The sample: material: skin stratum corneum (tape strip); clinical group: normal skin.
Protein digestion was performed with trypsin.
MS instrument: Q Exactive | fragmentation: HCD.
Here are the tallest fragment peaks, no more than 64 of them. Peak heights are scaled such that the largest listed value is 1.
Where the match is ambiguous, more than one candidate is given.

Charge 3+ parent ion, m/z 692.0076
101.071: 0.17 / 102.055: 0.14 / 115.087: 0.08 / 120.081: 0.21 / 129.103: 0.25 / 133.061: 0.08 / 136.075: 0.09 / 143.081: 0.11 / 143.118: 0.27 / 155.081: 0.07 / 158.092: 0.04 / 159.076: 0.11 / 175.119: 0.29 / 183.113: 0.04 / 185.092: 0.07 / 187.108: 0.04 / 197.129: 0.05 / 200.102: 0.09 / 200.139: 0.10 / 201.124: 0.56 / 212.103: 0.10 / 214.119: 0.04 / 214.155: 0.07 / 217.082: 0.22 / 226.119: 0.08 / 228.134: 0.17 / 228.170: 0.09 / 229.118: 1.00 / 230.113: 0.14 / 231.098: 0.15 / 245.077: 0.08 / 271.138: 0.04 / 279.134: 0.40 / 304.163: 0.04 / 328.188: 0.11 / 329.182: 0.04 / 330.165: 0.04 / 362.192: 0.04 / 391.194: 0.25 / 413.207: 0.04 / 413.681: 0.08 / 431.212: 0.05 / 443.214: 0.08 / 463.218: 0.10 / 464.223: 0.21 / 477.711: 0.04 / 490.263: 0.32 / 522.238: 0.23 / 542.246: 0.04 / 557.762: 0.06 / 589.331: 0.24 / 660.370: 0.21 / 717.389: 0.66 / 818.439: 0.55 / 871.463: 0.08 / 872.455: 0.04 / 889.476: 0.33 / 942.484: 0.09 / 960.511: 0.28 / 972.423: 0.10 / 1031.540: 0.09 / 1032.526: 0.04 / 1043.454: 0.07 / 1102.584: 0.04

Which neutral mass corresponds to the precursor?
2073.001 Da, the result of (m/z minus 1.00728) times 3.

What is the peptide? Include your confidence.
  VEVDENGTQAAAATGAVVSER (prob. 0.99)

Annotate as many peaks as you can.
* 229.12 = b2
* 717.39 = y7
* 201.12 = a2
* 818.44 = y8
* 889.48 = y9
* 490.26 = y4
* 175.12 = y1
* 960.51 = y10
* 391.19 = y3
* 589.33 = y5
* 217.08 = SE internal
* 660.37 = y6
* 101.07 = immonium Q
* 228.13 = GAV internal
* 102.06 = immonium E
* 230.11 = TQ internal
* 159.08 = GT internal
* 143.08 = AA internal
* 328.19 = b3
* 212.10 = TQ-H2O internal
* 972.42 = b9
* 1031.54 = y11
* 200.10 = QA internal
* 245.08 = DE internal
* 443.21 = b4
* 871.46 = y9-H2O
* 115.09 = AA-CO internal
* 304.16 = y2
* 187.11 = VS internal
* 214.12 = AAA internal
* 872.46 = y9-NH3
* 329.18 = TGAV internal
* 271.14 = QAA internal
* 1102.58 = y12
* 158.09 = y1-NH3

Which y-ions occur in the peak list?
y1, y2, y3, y4, y5, y6, y7, y8, y9, y10, y11 and y12.

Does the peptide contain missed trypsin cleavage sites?
Missed cleavages: none.

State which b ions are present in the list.
b2, b3, b4 and b9.